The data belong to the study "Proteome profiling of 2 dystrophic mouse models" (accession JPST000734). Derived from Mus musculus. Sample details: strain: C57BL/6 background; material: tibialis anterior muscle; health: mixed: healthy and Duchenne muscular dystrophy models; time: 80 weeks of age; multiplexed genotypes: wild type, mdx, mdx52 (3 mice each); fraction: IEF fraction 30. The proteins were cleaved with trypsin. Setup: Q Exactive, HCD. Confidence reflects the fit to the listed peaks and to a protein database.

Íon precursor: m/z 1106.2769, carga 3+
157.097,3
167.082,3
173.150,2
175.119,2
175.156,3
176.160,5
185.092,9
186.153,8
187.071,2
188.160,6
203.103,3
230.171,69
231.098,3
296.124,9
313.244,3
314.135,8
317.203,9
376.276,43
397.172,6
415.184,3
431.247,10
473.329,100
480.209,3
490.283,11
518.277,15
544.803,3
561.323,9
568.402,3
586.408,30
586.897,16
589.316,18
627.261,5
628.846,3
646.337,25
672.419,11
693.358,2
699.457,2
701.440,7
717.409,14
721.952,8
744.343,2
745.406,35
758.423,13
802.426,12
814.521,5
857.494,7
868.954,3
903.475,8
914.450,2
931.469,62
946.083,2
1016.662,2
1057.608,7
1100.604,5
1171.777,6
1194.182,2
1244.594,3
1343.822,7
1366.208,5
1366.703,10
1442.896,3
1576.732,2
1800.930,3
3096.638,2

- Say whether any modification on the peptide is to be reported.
  Yes. To be listed: a TMT 6/10/11-plex tag on the N-terminus, a TMT 6/10/11-plex tag on K21 and a TMT 6/10/11-plex tag on K26.

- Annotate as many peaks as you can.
  y1 at 376.276 | y2 at 473.329 | y3 at 586.408 | y4 at 701.440 | y5 at 814.521 | y6 at 1171.777 | y8 at 1343.822 | y8++ at 672.419 | y9 at 1442.896 | y9++ at 721.952 | b1 at 317.203 | b2 at 431.247 | b3 at 518.277 | b4 at 589.316 | b5 at 646.337 | b6 at 745.406 | b7 at 802.426 | b8 at 931.469 | b11 at 1244.594 | b23++ at 1366.208 | y3-H2O at 568.402 | b8-NH3 at 914.450 | a3 at 490.283 | a4 at 561.323 | a6 at 717.409 | a8 at 903.475 | prec-NH3+++ at 1100.604 | internal GV at 157.097 | internal PS-H2O at 167.082 | internal PS at 185.092 | internal GE at 187.071 | internal TT at 203.103 | internal ET at 231.098 | internal EPS-H2O at 296.124 | internal EPS at 314.135 | internal PSET at 415.184 | internal K[+229.1629]LDI at 699.457 | intact tag at 230.171 | b23++ M+1 at 1366.703

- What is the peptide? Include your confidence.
  1. [+229.1629]-SNSAGVGEPSETTEVTVVGDK[+229.1629]LDIPK[+229.1629]: high